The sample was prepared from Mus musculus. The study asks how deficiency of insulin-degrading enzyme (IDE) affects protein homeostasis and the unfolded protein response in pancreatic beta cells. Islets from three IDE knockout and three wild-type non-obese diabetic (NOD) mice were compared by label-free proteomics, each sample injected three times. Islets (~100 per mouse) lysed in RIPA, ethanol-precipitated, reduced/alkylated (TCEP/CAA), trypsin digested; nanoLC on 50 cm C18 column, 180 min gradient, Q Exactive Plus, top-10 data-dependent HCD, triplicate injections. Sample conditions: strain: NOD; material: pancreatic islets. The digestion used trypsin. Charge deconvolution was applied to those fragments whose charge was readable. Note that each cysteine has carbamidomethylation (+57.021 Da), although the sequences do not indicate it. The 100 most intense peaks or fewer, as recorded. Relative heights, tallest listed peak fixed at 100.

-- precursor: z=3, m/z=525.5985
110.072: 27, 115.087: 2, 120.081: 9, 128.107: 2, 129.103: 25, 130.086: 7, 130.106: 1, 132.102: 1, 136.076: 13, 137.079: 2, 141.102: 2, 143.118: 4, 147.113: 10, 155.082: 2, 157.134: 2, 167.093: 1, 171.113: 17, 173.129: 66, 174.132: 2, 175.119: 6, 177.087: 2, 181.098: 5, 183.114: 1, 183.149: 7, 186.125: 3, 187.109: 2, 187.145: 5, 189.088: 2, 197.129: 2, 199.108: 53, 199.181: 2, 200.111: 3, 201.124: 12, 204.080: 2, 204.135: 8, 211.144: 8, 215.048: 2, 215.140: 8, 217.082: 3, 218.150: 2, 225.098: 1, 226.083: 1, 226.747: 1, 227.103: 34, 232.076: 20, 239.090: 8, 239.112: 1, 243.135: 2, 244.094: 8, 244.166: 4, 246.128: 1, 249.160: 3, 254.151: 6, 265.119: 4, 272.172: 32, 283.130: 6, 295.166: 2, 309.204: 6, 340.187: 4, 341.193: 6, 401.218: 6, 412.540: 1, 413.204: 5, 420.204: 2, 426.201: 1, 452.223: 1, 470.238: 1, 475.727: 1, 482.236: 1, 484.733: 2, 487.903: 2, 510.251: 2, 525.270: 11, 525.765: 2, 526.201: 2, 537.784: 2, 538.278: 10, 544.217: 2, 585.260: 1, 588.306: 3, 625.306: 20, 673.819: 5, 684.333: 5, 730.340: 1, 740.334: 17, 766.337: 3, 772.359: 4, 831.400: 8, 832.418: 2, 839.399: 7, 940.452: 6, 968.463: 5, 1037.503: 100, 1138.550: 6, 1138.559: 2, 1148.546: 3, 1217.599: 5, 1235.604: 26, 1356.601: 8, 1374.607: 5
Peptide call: IPEPTPTVDSHEPR (firm)
Mods: none | Monoisotopic mass: 1573.7736 Da | Matched intensity: 25% | Source protein: Jupiter microtubule associated homolog 2 (Jpt2, Q6PGH2) | Neutral mass: 1573.774 Da | Stretches of unproven order: T5-P6, S10-H11
Fragment ions:
y1: 175.119
y2: 272.172
y3: 401.218
y5: 625.306
y6: 740.334
y7: 839.399
y7^2: 420.204
y8: 940.452
y10: 1138.550
y11: 1235.604
y11^3: 412.540
y13^3: 487.903
b2: 211.144
b3: 340.187
y9-H2O^2: 510.251
y11-H2O: 1217.599
y12-H2O^2: 673.819
a2: 183.149
internal PTVD: 413.204
imm(H): 110.072